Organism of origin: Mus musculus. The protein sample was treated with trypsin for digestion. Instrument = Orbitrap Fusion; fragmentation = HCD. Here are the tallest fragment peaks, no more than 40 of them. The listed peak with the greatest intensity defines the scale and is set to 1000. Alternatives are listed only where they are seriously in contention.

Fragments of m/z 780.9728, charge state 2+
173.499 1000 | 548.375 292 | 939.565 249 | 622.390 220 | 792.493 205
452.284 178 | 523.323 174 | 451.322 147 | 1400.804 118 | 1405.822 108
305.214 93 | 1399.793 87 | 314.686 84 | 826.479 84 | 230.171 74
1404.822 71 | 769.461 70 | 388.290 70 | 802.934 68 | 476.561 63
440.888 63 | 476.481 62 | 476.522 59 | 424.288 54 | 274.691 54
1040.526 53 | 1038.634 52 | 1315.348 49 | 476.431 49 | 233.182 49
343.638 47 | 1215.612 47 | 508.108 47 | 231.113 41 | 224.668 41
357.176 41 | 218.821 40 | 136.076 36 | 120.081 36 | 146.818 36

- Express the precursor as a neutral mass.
  1559.931 Da, from (m/z − 1.00728) × 2.

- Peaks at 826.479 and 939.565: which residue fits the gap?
  The separation is 113.086, consistent with leucine or isoleucine (L/I) at residue mass 113.084.

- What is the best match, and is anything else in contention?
  1) (tmtpro)-FAVFGLGNK(tmtpro) | 0.99

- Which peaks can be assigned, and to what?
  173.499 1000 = ? | 548.375 292 = ? | 939.565 249 = b6 | 622.390 220 = b3 | 792.493 205 = y5
452.284 178 = b1 | 523.323 174 = b2 | 451.322 147 = y1 | 1400.804 118 = ? | 1405.822 108 = ?
305.214 93 = cleaved tag | 1399.793 87 = ? | 314.686 84 = ? | 826.479 84 = b5 | 230.171 74 = ?
1404.822 71 = ? | 769.461 70 = b4 | 388.290 70 = ? | 802.934 68 = ? | 476.561 63 = ?
440.888 63 = ? | 476.481 62 = ? | 476.522 59 = ? | 424.288 54 = a1 | 274.691 54 = ?
1040.526 53 = ? | 1038.634 52 = y7 | 1315.348 49 = ? | 476.431 49 = ? | 233.182 49 = ?
343.638 47 = ? | 1215.612 47 = ? | 508.108 47 = ? | 231.113 41 = ? | 224.668 41 = ?
357.176 41 = ? | 218.821 40 = ? | 136.076 36 = ? | 120.081 36 = Imm-F | 146.818 36 = ?

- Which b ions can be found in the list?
  b1, b2, b3, b4, b5 and b6.

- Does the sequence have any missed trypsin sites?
  The peptide contains none.

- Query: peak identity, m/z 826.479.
  m/z: 826.479 | Ion: b5 | Description: the first 5 residues (FAVFG), charge 1+